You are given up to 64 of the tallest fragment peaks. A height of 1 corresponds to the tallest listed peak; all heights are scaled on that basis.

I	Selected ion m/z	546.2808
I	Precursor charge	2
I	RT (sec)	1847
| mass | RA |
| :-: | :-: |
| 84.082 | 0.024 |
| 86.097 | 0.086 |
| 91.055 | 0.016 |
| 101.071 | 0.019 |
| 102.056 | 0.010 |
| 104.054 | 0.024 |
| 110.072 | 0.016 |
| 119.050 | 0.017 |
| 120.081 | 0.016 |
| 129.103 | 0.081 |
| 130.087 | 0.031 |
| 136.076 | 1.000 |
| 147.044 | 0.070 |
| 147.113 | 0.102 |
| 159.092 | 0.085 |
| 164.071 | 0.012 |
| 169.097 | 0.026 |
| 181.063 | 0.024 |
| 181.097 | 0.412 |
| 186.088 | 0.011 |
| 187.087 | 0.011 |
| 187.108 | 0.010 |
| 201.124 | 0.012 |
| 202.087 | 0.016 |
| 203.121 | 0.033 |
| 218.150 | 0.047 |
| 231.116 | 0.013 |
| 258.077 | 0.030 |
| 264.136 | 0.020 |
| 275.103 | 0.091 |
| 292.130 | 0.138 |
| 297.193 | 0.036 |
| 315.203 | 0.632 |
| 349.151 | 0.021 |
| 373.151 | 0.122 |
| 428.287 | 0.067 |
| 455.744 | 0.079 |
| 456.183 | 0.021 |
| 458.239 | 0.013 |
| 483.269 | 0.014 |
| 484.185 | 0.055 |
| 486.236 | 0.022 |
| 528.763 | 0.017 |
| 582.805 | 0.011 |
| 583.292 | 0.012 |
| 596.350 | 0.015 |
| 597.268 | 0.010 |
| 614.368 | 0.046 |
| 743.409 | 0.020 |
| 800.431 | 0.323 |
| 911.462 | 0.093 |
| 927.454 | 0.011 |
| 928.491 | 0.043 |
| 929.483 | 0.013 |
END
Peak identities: 147.113 = y1 +K, 218.150 = y2 +A, 315.203 = y3 +P, 428.287 = y4 +L, 614.368 = y5 +W, 743.409 = y6 +E, 800.431 = y7 +G, 928.491 = y8 +Q, 292.130 = b2 +YQ, 349.151 = b3 +G, 129.103 = y1-H2O, 130.087 = y1-NH3, 201.124 = y2-NH3, 297.193 = y3-H2O, 911.462 = y8-NH3, 455.744 = y8-H2O²⁺, 275.103 = b2-NH3, 264.136 = a2, 169.097 = internal PA, 186.088 = internal QG, 373.151 = internal GEW, 486.236 = internal GEWL, 84.082 = immonium K-NH3, 86.097 = immonium L/I, 101.071 = immonium Q, 102.056 = immonium E, 136.076 = immonium Y, 159.092 = immonium W, 929.483 = y8+i
First choice: YQGEWLPAK
Estimated confidence: 99%
Alternatives: none in contention
Molecular formula: C52H74N12O14; Monoisotopic mass: 1090.5447 Da; Precursor mass error: +2.1 ppm; Backbone bonds with an ion: 8 of 8; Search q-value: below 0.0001; Source protein: Histidine ammonia-lyase (hutH, Q7N296); Location: 165-173; Organism: Photorhabdus laumondii; Precursor neutral mass: 1090.547 Da

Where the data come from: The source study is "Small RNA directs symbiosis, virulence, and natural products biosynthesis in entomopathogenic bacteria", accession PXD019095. The sample was sourced from Photorhabdus laumondii. The digestion used trypsin. Spectra were acquired on Q Exactive.